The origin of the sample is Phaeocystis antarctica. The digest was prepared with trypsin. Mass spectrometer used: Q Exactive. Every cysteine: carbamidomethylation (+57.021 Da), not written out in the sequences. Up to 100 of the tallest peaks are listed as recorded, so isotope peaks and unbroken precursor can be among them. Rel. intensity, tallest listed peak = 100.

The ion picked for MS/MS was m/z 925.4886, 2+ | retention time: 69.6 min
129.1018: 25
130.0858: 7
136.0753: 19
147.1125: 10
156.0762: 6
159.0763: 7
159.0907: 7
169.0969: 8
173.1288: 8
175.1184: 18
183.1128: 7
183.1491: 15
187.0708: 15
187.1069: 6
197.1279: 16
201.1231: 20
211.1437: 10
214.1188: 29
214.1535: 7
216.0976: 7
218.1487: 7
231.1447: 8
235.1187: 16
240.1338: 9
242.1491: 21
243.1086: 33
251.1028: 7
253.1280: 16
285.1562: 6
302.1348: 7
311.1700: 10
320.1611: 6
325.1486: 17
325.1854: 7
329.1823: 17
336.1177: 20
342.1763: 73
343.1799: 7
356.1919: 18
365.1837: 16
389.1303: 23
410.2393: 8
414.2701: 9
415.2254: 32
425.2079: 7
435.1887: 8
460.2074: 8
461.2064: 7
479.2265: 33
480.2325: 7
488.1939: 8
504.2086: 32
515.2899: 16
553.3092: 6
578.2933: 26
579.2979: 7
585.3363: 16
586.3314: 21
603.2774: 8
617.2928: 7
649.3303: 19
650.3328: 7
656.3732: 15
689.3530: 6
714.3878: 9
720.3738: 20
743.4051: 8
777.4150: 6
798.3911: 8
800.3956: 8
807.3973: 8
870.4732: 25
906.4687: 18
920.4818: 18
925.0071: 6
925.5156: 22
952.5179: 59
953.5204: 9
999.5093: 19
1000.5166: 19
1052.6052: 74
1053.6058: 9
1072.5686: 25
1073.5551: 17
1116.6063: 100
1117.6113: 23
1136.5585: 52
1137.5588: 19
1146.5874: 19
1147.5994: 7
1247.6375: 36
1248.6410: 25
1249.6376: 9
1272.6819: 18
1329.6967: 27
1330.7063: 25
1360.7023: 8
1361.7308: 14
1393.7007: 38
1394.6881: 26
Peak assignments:
147.1125 → y1+
218.1487 → y2+
807.3973 → y7+
906.4687 → y8+
1116.6063 → y10+
1272.6819 → y12+
201.1231 → b2+
415.2254 → b4+
578.2933 → b5+
129.1018 → y1-H2O+
130.0858 → y1-NH3+
743.4051 → y7-CH4SO+
1052.6052 → y10-CH4SO+
183.1128 → b2-H2O+
617.2928 → b6-H2O+
173.1288 → a2+
136.0753 → imm Y
579.2979 → b5+ iso1
1053.6058 → y10-CH4SO+ iso1
1117.6113 → y10+ iso1
Assignment: LSVDYGVPLVTNM[Oxidation]QVAK [very strong]
Mods: oxidation on M13 | Calculated mass: 1848.9655 Da | Intensity explained: 25% | Protein match: MGS-like domain-containing protein (PANT1444_LOCUS1874, A0A7S0DZE2) | Position in protein: 152-168 | Residues whose order the peaks leave open: L1-S2, V3-D4, G6-V7, P8-L9, T11-V15
Probable co-eluting peptide: VNQIGSISESIAAVNM[Oxidation]AK, 2+, precursor 924.48. Ions: b2+ 214.1188, b3+ 342.1763, y3+ 365.1837, y4+ 479.2265, y6+ 649.3303, y7+ 720.3738, y9+ 920.4818, y11+ 1136.5585, y12+ 1249.6376, y14+ 1393.7007